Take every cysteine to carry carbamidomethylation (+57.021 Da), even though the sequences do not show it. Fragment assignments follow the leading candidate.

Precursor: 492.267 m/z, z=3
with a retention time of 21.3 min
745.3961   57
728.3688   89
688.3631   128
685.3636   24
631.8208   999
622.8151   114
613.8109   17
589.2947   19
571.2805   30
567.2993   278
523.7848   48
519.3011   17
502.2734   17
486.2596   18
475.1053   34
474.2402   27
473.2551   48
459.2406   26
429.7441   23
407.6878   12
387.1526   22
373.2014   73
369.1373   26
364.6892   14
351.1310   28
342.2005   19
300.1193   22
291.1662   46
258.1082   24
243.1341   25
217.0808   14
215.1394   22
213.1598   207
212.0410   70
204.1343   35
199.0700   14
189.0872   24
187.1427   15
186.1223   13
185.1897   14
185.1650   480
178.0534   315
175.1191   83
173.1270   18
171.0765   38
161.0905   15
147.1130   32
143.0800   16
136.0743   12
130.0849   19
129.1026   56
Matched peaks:
m/z 175.12: y1
m/z 519.30: y4
m/z 745.40: y6
m/z 373.20: y6^2+
m/z 429.74: y7^2+
m/z 473.26: y8^2+
m/z 523.78: y9^2+
m/z 567.30: y10^2+
m/z 631.82: y11^2+
m/z 688.36: y12^2+
m/z 213.16: b2
m/z 342.20: b3
m/z 502.27: y4-NH3
m/z 728.37: y6-NH3
m/z 364.69: y6-NH3^2+
m/z 622.82: y11-H2O^2+
m/z 185.17: a2
m/z 486.26: precursor-H2O^3+
m/z 161.09: internal ST-CO
m/z 171.08: internal ST-H2O
m/z 189.09: internal ST
m/z 199.07: internal ES-H2O
m/z 215.14: internal IE-CO
m/z 217.08: internal ES
m/z 243.13: internal IE
m/z 571.28: internal PETSR
Proposed sequence: VIESTSLPETSRR
How sure: 0.99
Could also be: -
Molecular formula: C61H107N19O23 | Calculated monoisotopic mass: 1473.7787 Da | From protein: Nuclear pore protein (nup62, Q86IX4) | Residues: 697-709 | Organism: Dictyostelium discoideum

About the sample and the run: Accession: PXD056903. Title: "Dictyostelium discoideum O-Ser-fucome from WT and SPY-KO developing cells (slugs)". In terms of species, the sample is from Dictyostelium discoideum. Experimental condition: strain: AX3; genotype: wild type; treatment: immunoprecipitation with anti-O-Ser-fucose antibody; extract: anti-FOS immunoprecipitate. Proteolysis: trypsin. How were the spectra acquired? On Q Exactive Plus, using HCD.